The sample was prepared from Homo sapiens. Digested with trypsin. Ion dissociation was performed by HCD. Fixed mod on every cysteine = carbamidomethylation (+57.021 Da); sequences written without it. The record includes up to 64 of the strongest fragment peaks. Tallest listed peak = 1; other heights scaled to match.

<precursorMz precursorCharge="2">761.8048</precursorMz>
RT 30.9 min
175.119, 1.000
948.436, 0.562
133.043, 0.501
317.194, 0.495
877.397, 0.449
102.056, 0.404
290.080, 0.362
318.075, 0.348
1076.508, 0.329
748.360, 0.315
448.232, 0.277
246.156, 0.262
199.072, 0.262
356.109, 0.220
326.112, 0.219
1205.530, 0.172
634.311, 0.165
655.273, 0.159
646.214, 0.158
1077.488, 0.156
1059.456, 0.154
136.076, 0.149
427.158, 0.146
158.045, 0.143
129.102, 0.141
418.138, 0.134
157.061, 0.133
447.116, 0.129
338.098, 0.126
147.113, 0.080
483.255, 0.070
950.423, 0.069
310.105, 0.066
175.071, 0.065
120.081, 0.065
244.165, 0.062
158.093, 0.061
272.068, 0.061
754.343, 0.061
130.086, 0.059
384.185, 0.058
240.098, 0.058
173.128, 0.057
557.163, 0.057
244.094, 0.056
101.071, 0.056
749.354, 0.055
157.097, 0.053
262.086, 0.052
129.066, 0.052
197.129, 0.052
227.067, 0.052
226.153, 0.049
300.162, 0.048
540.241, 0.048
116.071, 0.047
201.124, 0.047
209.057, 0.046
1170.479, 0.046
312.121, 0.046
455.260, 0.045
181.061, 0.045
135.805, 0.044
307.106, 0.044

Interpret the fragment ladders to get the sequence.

Given a precursor m/z of 761.8048 and a charge of 2+, the neutral mass equals 1521.595 Da.

With water plus a proton (19.018) as the starting point, the y ladder from the C-terminus reads:
y1 175.119: +156.101 = R
y2 246.156: +71.037 = A
y3 317.194: +71.038 = A
y4 448.232: +131.038 = M
y5 634.311: +186.079 = W
y6 748.360: +114.049 = N
y7 877.397: +129.037 = E
y8 948.436: +71.039 = A
y9 1076.508: +128.072 = Q
From the last y ion to the whole peptide (MH+): 446.09 = a gap, not read here

b-ion ladder, read starting at the N-terminus, from a single proton (1.007):
b1 158.045: +157.038 = D with the terminal +42.01
b2 318.075: +160.030 = C(+57.02)
b3 447.116: +129.041 = E
b5 646.214: +199.098 = a gap, perhaps A + Q

This spectrum was matched to [Acetyl]-DCEQAENWMAAR, which has a computed mass of 1521.598 Da.

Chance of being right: 0.99
Peak annotations: [(175.119, "y1"), (246.156, "y2"), (317.194, "y3"), (448.232, "y4"), (634.311, "y5"), (748.360, "y6"), (877.397, "y7"), (948.436, "y8"), (1076.508, "y9"), (1205.530, "y10"), (158.045, "b1"), (318.075, "b2"), (447.116, "b3"), (646.214, "b5"), (158.093, "y1-17"), (300.162, "y3-17"), (1059.456, "y9-17"), (557.163, "b4-18"), (290.080, "a2"), (244.094, "int EN"), (418.138, "int CEQ"), (101.071, "imm(Q)"), (102.056, "imm(E)"), (133.043, "imm(C(cam))")]